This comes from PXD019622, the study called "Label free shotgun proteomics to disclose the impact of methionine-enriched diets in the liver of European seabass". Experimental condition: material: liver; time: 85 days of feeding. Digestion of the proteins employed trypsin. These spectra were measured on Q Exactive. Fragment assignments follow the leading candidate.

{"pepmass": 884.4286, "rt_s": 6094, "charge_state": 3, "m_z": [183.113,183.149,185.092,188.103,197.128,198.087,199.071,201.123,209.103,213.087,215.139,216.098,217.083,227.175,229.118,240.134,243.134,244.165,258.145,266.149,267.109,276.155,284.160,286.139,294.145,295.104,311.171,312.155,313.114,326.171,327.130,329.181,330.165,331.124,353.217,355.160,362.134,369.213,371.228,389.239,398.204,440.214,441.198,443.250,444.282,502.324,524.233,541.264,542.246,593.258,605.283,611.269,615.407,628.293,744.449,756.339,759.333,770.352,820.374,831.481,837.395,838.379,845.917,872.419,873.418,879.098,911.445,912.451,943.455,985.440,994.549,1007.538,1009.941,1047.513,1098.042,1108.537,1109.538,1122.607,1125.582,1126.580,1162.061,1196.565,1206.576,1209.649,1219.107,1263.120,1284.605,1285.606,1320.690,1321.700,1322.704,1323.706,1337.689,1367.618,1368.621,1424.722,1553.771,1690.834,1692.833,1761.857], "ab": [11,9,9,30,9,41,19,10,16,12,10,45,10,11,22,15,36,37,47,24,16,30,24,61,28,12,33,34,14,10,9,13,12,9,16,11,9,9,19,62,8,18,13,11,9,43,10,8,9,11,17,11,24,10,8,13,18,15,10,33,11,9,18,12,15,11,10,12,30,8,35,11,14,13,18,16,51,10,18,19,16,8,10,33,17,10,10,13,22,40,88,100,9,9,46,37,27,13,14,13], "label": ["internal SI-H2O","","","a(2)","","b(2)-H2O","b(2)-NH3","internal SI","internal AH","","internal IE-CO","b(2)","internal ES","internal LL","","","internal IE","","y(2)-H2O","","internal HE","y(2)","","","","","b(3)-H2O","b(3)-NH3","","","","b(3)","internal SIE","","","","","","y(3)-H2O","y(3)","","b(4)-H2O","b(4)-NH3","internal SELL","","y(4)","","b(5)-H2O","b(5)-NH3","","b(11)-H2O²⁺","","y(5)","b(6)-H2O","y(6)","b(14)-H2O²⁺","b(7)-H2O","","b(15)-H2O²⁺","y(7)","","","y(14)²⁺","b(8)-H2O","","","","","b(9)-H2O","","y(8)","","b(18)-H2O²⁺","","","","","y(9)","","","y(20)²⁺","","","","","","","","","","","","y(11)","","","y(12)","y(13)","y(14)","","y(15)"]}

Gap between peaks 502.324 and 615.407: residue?
Subtraction gives 113.083, which matches the residue mass of leucine or isoleucine (L/I) (113.084).

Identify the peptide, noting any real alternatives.
QSIETSMLAHESQSQYSELLLEK
Match confidence: strong, 90%

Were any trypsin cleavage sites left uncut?
The peptide contains none.

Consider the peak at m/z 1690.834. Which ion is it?
For m/z 1690.834, the assignment is y(14): the last 14 residues (HESQSQYSELLLEK), charge 1+.